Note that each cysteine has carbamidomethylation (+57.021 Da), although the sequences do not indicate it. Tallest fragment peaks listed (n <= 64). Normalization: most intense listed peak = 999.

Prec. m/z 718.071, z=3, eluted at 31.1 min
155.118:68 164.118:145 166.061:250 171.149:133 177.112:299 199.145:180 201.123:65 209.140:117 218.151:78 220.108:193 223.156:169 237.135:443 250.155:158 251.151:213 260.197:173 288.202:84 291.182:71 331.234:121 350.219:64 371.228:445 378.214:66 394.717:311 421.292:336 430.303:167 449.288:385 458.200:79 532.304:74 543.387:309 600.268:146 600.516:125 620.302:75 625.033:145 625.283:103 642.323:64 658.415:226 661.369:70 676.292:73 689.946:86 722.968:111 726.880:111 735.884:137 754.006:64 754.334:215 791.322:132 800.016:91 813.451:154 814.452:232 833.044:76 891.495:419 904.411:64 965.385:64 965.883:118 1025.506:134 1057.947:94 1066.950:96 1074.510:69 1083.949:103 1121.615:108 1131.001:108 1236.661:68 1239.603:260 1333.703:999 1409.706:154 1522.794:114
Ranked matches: {"IEKVVLHPDYSNVDIGLIK": "99%"}
Chemical formula: C99H162N24O29 | Theoretical neutral mass: 2151.1940 Da | Share of listed intensity explained: 37% | Backbone bonds with an ion: 8 of 18 | Measured neutral mass: 2151.191 Da | Termini: one end was not made by the enzyme
Assignments:
260.197  y2 +IK
430.303  y4 +GL
543.387  y5 +I
658.415  y6 +D
1121.615  y10
1333.703  y12 +PD
735.884  y13(2+) +H
891.495  y16(2+) +VVL
371.228  b3 +IEK
726.880  y13-H2O(2+)
177.112  b3-H2O(2+)
350.219  internal VLH
449.288  internal VVLH
676.292  internal PDYSNV

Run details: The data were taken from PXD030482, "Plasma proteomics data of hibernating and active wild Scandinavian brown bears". The analysed material came from Ursus arctos arctos. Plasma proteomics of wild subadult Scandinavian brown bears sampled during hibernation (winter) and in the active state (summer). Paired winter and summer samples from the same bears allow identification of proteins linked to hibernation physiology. Sample conditions: material: blood plasma (EDTA); extract: 50K MWCO filter permeate. Digestion was done with trypsin. Instrument: Q Exactive HF; fragmentation: HCD.